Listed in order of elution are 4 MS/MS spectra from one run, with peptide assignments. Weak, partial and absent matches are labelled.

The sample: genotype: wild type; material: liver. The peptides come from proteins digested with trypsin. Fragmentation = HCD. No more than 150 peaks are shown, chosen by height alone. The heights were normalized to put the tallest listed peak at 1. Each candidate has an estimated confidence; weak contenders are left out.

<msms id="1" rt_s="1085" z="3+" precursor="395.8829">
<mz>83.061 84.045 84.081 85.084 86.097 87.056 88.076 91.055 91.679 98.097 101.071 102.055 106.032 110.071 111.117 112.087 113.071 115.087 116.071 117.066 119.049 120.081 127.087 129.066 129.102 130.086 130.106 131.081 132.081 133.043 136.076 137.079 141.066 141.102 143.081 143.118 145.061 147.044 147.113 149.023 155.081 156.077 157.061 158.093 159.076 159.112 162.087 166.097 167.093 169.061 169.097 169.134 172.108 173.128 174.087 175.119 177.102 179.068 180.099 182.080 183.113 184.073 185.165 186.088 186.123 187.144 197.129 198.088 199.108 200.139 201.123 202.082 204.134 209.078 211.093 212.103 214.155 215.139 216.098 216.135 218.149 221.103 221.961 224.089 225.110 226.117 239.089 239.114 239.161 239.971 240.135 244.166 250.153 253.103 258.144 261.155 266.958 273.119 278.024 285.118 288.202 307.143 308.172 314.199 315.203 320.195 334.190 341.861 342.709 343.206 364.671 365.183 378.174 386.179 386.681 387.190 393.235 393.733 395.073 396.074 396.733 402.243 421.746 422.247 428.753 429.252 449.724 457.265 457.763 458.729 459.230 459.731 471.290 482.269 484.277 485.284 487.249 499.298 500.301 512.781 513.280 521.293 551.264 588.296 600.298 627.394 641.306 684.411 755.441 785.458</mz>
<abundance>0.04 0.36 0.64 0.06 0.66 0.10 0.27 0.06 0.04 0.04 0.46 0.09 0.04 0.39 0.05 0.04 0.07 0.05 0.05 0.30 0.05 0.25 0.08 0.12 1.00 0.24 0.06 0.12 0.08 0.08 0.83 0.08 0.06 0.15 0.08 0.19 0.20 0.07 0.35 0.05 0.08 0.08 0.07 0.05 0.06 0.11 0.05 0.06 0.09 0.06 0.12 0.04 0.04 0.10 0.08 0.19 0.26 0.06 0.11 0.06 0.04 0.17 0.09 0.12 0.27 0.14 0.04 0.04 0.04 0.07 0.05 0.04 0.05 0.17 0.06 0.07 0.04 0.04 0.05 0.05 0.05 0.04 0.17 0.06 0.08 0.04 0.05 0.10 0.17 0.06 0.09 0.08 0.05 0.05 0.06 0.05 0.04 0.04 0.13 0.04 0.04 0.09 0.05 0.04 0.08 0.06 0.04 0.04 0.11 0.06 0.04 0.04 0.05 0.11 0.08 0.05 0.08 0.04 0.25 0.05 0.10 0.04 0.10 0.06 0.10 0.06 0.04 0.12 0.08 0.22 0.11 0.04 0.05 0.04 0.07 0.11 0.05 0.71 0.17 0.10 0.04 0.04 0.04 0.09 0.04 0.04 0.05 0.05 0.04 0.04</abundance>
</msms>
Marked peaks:
  175.119 y1 +R
  288.202 y2 +L
  402.243 y3 +N
  499.298 y4 +P
  250.153 y4++
  684.411 y5 +K[Carbamidomethyl]
  342.709 y5++
  421.746 y7++ +SA
  457.265 y8++ +A
  521.293 y9++ +Q
  145.061 b2 +SG
  273.119 b3 +Q
  449.724 b9++
  158.093 y1-NH3
  482.269 y4-NH3
  512.781 y9-NH3++
  117.066 a2
  84.045 Q-NH3 immonium
  86.097 L/I immonium
  87.056 N immonium
  101.071 Q immonium
  112.087 R-NH3 immonium
  422.247 y7++ isotope
  457.763 y8++ isotope
  500.301 y4 isotope
  513.280 y9-NH3++ isotope
Assignment: SGQASAK[Carbamidomethyl]PNLR
Certainty: 40%
Alternative assignments: [Carbamidomethyl]-SGQASAKPNLR (30%); something else (30%)
Positional isomers that this scan does not fully resolve.

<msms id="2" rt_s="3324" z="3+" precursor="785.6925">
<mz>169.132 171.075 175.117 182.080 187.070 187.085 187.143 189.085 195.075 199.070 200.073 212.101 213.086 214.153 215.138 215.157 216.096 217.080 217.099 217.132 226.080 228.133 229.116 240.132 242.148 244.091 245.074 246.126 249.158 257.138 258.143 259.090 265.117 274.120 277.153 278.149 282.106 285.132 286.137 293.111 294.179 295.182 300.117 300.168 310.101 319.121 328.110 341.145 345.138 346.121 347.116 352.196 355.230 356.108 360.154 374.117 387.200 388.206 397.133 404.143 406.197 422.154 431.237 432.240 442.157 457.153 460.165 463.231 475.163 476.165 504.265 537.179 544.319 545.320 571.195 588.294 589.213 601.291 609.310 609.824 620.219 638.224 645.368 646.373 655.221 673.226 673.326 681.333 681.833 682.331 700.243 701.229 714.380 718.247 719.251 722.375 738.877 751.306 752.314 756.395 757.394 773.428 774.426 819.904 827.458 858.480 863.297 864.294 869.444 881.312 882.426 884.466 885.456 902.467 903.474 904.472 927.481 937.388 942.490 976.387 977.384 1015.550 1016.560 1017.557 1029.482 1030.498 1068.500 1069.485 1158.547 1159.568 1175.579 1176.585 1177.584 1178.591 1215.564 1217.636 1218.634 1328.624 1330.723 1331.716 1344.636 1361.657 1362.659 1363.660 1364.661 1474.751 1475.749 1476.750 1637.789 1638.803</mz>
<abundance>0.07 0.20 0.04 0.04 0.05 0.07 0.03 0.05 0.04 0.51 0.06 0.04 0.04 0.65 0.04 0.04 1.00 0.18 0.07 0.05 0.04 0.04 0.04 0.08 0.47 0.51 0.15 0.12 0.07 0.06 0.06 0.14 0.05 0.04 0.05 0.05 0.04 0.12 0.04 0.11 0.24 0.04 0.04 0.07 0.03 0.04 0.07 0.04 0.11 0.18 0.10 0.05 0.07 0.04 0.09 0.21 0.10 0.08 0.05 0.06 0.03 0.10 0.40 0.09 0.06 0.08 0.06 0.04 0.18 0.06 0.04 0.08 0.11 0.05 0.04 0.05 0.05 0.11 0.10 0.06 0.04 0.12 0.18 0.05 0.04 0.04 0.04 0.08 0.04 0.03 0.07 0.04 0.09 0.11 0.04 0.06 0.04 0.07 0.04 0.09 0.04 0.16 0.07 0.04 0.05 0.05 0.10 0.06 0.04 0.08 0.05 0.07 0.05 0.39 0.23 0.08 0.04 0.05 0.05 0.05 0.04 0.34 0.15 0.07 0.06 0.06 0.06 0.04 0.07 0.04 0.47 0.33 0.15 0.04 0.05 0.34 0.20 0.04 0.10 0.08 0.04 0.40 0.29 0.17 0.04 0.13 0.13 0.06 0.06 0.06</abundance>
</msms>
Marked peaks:
  294.179 y2 +FK
  431.237 y3 +H
  544.319 y4 +L
  645.368 y5 +T
  773.428 y6 +Q
  902.467 y7 +E
  1015.550 y8 +I
  1175.579 y9 +C[Carbamidomethyl]
  588.294 y9++
  1361.657 y10 +W
  681.333 y10++
  1474.751 y11 +L
  244.091 b2 +[Carbamidomethyl]-GE
  345.138 b3 +T
  460.165 b4 +D
  718.247 b6 +EE
  881.312 b7 +Y
  277.153 y2-NH3
  756.395 y6-NH3
  1158.547 y9-NH3
  1344.636 y10-NH3
  226.080 b2-H2O
  442.157 b4-H2O
  571.195 b5-H2O
  700.243 b6-H2O
  863.297 b7-H2O
  976.387 b8-H2O
  216.096 a2
  187.143 internal-TL-CO
  189.085 internal-TD-CO
  199.070 internal-TD-H2O
  215.138 internal-TL
  217.080 internal-TD
  245.074 internal-DE
  246.126 internal-C[Carbamidomethyl]I-CO
  257.138 internal-HF-CO
  259.090 internal-EE
  265.117 internal-EY-CO
  274.120 internal-C[Carbamidomethyl]I
  285.132 internal-HF
  293.111 internal-EY
  300.168 internal-LW
  319.121 internal-WC[Carbamidomethyl]-CO
  328.110 internal-ETD-H2O
  346.121 internal-ETD
  347.116 internal-WC[Carbamidomethyl]
  352.196 internal-TLH
  356.108 internal-DEE-H2O
  374.117 internal-DEE
  404.143 internal-EEY-H2O
  406.197 internal-EYL
  422.154 internal-EEY
  463.231 internal-YLW
  475.163 internal-ETDE
  537.179 internal-DEEY
  200.073 internal-TD-H2O isotope
  217.099 a2 isotope
  286.137 internal-HF isotope
  295.182 y2 isotope
  432.240 y3 isotope
  476.165 internal-ETDE isotope
  545.320 y4 isotope
  646.373 y5 isotope
  681.833 y10++ isotope
  682.331 y10++ 2nd isotope
  719.251 b6 isotope
  757.394 y6-NH3 isotope
  774.426 y6 isotope
  864.294 b7-H2O isotope
  903.474 y7 isotope
  904.472 y7 2nd isotope
  977.384 b8-H2O isotope
  1016.560 y8 isotope
  1017.557 y8 2nd isotope
  1176.585 y9 isotope
  1177.584 y9 2nd isotope
  1178.591 y9 3rd isotope
  1362.659 y10 isotope
  1363.660 y10 2nd isotope
  1364.661 y10 3rd isotope
  1475.749 y11 isotope
  1476.750 y11 2nd isotope
Assignment: [Carbamidomethyl]-GETDEEYLWC[Carbamidomethyl]IEQTLHFK
Certainty: 65%
Alternative assignments: GE[Carbamidomethyl]TDEEYLWC[Carbamidomethyl]IEQTLHFK (5%); something else (30%)
Positional isomers that this scan does not fully resolve.

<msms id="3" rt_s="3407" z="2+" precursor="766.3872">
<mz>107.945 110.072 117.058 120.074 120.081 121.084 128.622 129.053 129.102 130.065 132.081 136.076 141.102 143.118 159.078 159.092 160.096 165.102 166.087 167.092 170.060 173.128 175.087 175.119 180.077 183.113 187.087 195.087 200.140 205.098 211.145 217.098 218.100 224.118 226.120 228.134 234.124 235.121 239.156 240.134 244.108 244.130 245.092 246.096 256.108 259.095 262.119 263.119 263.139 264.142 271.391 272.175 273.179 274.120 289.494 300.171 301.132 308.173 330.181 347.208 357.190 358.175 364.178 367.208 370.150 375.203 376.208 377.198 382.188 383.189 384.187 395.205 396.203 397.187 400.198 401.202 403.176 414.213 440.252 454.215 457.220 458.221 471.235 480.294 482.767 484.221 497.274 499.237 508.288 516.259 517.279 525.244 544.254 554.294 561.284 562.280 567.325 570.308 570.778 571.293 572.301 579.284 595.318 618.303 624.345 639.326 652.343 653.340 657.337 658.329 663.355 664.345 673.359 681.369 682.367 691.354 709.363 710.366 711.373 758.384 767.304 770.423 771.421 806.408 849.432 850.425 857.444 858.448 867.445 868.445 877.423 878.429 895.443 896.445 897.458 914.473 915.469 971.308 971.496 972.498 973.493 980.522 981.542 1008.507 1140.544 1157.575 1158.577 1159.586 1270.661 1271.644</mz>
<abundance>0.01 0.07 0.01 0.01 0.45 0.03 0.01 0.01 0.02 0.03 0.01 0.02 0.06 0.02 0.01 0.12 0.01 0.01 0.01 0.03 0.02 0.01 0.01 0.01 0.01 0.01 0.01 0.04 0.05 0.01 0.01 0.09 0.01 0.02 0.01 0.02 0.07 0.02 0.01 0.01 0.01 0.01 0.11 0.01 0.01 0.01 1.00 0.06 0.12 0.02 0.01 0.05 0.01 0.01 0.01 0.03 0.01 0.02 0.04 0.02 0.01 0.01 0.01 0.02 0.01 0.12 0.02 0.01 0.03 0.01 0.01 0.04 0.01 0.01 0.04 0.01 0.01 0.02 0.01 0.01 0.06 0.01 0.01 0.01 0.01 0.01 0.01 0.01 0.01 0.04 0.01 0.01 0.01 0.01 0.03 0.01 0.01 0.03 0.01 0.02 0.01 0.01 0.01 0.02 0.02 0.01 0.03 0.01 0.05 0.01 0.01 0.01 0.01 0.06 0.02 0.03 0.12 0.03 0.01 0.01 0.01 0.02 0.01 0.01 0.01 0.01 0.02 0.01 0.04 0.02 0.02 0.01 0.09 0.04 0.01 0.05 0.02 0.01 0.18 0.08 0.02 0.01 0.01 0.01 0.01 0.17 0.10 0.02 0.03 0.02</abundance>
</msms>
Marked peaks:
  166.087 y1 +F
  263.139 y2 +P
  400.198 y3 +H
  457.220 y4 +G
  570.308 y5 +L
  657.337 y6 +S
  770.423 y7 +L
  914.473 y9 +GS
  971.496 y10 +G
  1157.575 y11 +W
  1270.661 y12 +I
  262.119 b2 +FN
  375.203 b3 +I
  561.284 b4 +W
  618.303 b5 +G
  382.188 y3-H2O
  639.326 y6-H2O
  244.108 b2-H2O
  245.092 b2-NH3
  357.190 b3-H2O
  358.175 b3-NH3
  544.254 b4-NH3
  234.124 a2
  347.208 a3
  167.092 internal-GH-CO
  195.087 internal-GH
  200.140 internal-NI-CO
  228.134 internal-NI
  235.121 internal-HP
  272.175 internal-IW-CO
  300.171 internal-IW
  301.132 internal-WGG
  308.173 internal-LGH
  395.205 internal-SLGH
  414.213 internal-NIW
  471.235 internal-NIWG
  110.072 H immonium
  120.081 F immonium
  159.092 W immonium
  121.084 F immonium isotope
  160.096 W immonium isotope
  246.096 b2-NH3 isotope
  263.119 b2 isotope
  264.142 y2 isotope
  273.179 internal-IW-CO isotope
  376.208 b3 isotope
  383.189 y3-H2O isotope
  401.202 y3 isotope
  458.221 y4 isotope
  771.421 y7 isotope
  915.469 y9 isotope
  972.498 y10 isotope
  973.493 y10 2nd isotope
  1158.577 y11 isotope
  1159.586 y11 2nd isotope
Assignment: FNIWGGSLSLGHPF
Certainty: 99%
Formula: C74H102N18O18
Mass error: -1.4 ppm
Bond coverage: 11 of 13
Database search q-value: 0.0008

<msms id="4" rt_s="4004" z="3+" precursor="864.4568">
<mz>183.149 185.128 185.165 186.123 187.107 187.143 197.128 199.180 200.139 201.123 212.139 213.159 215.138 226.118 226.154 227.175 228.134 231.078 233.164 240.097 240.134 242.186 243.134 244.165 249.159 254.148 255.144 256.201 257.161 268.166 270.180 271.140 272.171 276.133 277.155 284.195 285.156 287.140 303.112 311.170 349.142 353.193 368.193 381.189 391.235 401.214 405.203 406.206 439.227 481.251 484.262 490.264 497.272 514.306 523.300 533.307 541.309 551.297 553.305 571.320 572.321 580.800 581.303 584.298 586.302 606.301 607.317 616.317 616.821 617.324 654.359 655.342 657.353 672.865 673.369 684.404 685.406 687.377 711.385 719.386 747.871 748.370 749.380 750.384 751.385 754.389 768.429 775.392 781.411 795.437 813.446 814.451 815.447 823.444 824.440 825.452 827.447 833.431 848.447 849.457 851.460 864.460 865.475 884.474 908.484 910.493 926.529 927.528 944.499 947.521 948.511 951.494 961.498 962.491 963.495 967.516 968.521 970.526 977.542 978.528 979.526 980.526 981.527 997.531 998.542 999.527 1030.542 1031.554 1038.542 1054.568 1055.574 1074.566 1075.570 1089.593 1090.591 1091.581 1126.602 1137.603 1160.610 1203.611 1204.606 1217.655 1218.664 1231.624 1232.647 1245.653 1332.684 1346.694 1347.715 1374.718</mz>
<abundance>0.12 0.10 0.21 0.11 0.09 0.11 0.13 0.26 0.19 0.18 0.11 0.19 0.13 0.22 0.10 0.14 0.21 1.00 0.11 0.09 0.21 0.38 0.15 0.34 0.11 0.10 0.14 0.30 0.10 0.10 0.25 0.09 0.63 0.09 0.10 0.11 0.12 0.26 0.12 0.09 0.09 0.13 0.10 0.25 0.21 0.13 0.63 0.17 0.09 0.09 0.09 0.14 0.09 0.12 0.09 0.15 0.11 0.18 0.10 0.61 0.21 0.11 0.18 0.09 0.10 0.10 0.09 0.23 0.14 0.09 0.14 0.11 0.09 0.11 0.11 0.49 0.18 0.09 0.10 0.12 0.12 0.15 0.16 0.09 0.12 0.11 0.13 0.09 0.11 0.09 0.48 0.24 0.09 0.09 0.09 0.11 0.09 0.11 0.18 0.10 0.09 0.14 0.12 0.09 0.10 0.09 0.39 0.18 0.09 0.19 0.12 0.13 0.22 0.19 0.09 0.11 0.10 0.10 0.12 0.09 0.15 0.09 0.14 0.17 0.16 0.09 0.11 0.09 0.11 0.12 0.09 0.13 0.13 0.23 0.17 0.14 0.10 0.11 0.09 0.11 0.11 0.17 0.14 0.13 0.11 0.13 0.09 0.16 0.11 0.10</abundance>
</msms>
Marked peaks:
  272.171 y2 +PR
  401.214 y3 +E
  571.320 y5 +GL
  684.404 y6 +I
  813.446 y7 +E
  926.529 y8 +L
  1089.593 y9 +Y
  1217.655 y10 +Q
  1346.694 y11 +E
  908.484 y15++
  268.166 b3 +GLP
  551.297 b5 +PW
  1245.653 b11
  255.144 y2-NH3
  497.272 y4-NH3
  553.305 y5-H2O
  277.155 y5-H2O++
  795.437 y7-H2O
  523.300 a5
  864.460 prec+++
  284.195 internal-IGL
  381.189 internal-PPW
  606.301 internal-PPWPQ
  719.386 internal-PPWPQL
  572.321 y5 isotope
  685.406 y6 isotope
  814.451 y7 isotope
  815.447 y7 2nd isotope
  927.528 y8 isotope
  1090.591 y9 isotope
  1218.664 y10 isotope
Assignment: GLPPWPQLN[Deamidated]QLEQYLEIGLEPR
Certainty: 80%
Alternative assignments: GLPPWPQLNQ[Deamidated]LEQYLEIGLEPR (10%)
Positional isomers that this scan does not fully resolve.